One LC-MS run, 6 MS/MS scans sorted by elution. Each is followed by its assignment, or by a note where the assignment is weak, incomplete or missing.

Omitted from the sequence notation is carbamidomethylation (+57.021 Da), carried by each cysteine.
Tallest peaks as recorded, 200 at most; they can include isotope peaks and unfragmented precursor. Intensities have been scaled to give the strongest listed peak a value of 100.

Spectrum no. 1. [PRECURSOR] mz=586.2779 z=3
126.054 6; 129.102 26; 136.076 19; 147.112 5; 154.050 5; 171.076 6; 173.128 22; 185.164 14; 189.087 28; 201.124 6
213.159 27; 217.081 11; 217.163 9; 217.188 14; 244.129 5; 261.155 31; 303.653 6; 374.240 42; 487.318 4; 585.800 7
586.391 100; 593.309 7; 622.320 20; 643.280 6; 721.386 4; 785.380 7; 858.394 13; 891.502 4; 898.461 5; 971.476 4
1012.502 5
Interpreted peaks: y1-18 129.102, imm Y 136.076, y1 147.112, a2 189.087, b2 217.081, y5 622.320, y6 785.380, y7 898.461, y8 1012.502
Proposed sequence: SELDYHNIYPNTYK (confidence 0.90)
Molecular formula: C80H113N19O26 | Precursor mass error: +0.8 ppm | Matched intensity: 27% | Taxon: Streptococcus mutans | Order taken from the database: S1-E2, L3-H6, P10-Y13

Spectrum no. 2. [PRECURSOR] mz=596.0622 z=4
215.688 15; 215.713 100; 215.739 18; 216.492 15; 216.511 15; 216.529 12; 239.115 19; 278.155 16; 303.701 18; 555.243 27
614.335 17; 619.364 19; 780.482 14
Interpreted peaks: b2 239.115, y2 278.155, b5 555.243
Proposed sequence: THTTNVSTFQTPTHGPLGIIMK (confidence 0.60)

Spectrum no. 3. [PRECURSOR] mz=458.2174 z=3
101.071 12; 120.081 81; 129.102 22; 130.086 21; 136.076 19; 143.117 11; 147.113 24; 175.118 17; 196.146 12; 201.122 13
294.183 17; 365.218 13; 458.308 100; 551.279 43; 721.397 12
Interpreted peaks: imm Q 101.071, imm F 120.081, y1-18 129.102, y1-17 130.086, imm Y 136.076, y1 147.113, y2 294.183, y3 365.218, y5 551.279, y7 721.397
Proposed sequence: SSDYAQGIADAFK (confidence 0.90)
Molecular formula: C60H89N15O22 | Precursor mass error: -0.2 ppm | Matched intensity: 63% | Taxon: Streptococcus mutans | Order taken from the database: S1-Q6, G7-I8, A9-D10

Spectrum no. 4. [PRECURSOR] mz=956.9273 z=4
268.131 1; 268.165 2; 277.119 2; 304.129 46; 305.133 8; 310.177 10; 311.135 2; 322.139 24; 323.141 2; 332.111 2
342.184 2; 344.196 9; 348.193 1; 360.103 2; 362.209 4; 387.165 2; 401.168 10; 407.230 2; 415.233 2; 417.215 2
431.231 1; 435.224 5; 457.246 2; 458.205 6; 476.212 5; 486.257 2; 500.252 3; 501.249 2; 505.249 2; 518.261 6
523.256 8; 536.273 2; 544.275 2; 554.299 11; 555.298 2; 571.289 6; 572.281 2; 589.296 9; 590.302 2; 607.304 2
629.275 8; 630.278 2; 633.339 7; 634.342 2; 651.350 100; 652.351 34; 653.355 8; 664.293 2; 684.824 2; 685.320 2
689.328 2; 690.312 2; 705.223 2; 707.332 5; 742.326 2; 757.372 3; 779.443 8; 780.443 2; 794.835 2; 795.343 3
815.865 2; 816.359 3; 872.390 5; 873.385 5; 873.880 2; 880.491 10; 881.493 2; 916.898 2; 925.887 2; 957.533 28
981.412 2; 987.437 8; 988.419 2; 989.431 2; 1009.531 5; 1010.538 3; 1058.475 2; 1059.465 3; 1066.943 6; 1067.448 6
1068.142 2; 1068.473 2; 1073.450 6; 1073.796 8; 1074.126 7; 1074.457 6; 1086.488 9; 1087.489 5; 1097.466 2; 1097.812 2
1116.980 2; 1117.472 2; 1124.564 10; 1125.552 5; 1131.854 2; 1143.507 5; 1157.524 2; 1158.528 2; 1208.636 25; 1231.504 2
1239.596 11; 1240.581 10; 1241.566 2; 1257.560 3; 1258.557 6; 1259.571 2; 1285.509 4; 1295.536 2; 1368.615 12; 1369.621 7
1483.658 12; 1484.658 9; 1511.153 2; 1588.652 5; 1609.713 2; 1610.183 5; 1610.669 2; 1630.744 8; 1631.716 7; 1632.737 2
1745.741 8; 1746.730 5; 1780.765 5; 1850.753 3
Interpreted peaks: b3-18 304.129, b3-18+i 305.133, y2 310.177, b3 322.139, b3+i 323.141, int SED 332.111, int PPF 342.184, int FLT-18 344.196, int SFL 348.193, int DED 360.103, int FLT 362.209, int PTSD 401.168, a4 407.230, b4-18 417.215, b4 435.224, y3 457.246, b5-18 518.261, b5 536.273, y4 554.299, y4+i 555.298, b6-18 589.296, b6-18+i 590.302, b6 607.304, int PTSDLD 629.275, int PTSDLD+i 630.278, y5 651.350, y5+i 652.351, y5+2i 653.355, y11(2+) 684.824, y11(2+)+i 685.320, y12(2+) 742.326, y6 779.443, y6+i 780.443, y13(2+) 815.865, y13(2+)+i 816.359, y7 880.491, y7+i 881.493, y16(2+) 981.412, y8 1009.531, y8+i 1010.538, y18(2+) 1066.943, y18(2+)+i 1067.448, y28(3+) 1073.450, y9 1124.564, y21(2+) 1231.504, y10 1239.596, y22(2+) 1295.536, y11 1368.615, y11+i 1369.621, y12 1483.658, y12+i 1484.658, y28(2+) 1609.713, y13 1630.744, y14 1745.741, y14+i 1746.730
Proposed sequence: SSFLTAPTSDLDKDDVGNSEDFDEDDETKPPFYK (confidence 0.99)
Molecular formula: C166H242N38O66 | Precursor mass error: +1.4 ppm | Matched intensity: 62% | Taxon: Streptococcus mutans | Order taken from the database: S1-F3, P7-D12, D14-V16, G17-N18, S19-E20, Y33-K34

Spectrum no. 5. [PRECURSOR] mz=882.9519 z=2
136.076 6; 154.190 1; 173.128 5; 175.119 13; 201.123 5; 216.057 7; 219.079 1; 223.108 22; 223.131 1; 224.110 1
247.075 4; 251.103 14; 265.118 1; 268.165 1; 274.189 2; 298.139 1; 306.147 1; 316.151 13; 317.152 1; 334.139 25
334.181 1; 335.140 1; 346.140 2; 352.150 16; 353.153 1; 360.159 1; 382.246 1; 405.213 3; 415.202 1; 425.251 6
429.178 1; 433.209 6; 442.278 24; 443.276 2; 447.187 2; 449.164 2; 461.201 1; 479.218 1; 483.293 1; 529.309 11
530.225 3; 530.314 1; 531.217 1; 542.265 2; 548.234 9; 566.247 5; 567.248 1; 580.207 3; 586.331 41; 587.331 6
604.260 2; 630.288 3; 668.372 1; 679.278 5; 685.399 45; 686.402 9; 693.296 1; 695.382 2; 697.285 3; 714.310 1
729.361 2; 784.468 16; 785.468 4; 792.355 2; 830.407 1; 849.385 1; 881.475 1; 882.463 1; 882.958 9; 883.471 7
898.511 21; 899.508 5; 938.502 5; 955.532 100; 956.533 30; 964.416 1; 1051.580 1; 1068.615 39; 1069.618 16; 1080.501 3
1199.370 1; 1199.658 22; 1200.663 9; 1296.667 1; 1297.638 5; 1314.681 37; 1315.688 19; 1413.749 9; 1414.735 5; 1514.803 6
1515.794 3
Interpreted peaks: imm Y 136.076, int TV-28 173.128, y1 175.119, int TV 201.123, int DM-28 219.079, a2 223.108, a2+i 224.110, int DM 247.075, b2 251.103, int YT 265.118, int PAV 268.165, y2 274.189, int TVD-18 298.139, int TVD 316.151, int TVD+i 317.152, b3-18 334.139, b3-18+i 335.140, b3 352.150, b3+i 353.153, int DML 360.159, y4-17 425.251, b4-18 433.209, y4 442.278, int TVDM 447.187, y5 529.309, y5+i 530.314, b5-18 548.234, b5 566.247, b5+i 567.248, y6 586.331, y6+i 587.331, y7-17 668.372, b6-18 679.278, y7 685.399, y7+i 686.402, b6 697.285, y8 784.468, y8+i 785.468, b7-18 792.355, b8-18 849.385, y9 898.511, y9+i 899.508, y10-17 938.502, y10 955.532, y10+i 956.533, b9-17 964.416, y11-17 1051.580, y11 1068.615, y11+i 1069.618, b10 1080.501, y12 1199.658, y12+i 1200.663, y13-18 1296.667, y13 1314.681, y13+i 1315.688, y14 1413.749, y15 1514.803, y15+i 1515.794
Proposed sequence: SYTVDMLGNVVGSPAVR (confidence 0.99)
Molecular formula: C76H125N21O25S | Precursor mass error: +0.9 ppm | Matched intensity: 89% | Taxon: Streptococcus mutans | Order taken from the database: S1-Y2, P14-A15

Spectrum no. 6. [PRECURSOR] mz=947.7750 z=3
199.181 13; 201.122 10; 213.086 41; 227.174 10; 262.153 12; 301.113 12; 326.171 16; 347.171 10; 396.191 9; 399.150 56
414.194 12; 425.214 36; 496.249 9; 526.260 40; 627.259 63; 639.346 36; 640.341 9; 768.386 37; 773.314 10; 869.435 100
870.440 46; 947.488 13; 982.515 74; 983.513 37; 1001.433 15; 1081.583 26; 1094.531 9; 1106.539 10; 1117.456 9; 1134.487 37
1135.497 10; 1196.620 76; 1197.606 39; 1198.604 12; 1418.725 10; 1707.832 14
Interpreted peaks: y2 262.153, b3 301.113, b4-18 396.191, int PGED 399.150, b4 414.194, y3 425.214, y4 526.260, int PGEDID 627.259, y5 639.346, y6 768.386, y7 869.435, y7+i 870.440, y8 982.515, y8+i 983.513, y9 1081.583, b11-17 1117.456, b11 1134.487, b11+i 1135.497, y10 1196.620, y15 1707.832
Proposed sequence: ENGLVCSPGGYPGEDIDVLTELTYSR (confidence 0.90)
Molecular formula: C122H189N31O45S | Precursor mass error: -5.0 ppm | Matched intensity: 76% | Taxon: Streptococcus mutans | Order taken from the database: E1-G3, V5-Y11, P12-I16, S25-R26

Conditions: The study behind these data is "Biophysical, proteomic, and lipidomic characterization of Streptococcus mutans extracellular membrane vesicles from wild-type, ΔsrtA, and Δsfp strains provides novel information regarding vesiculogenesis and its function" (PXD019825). Biological source: Streptococcus mutans serotype C. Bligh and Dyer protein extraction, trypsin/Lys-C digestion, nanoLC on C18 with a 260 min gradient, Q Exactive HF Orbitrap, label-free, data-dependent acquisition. The digest was prepared with trypsin. The instrument used was Q Exactive HF.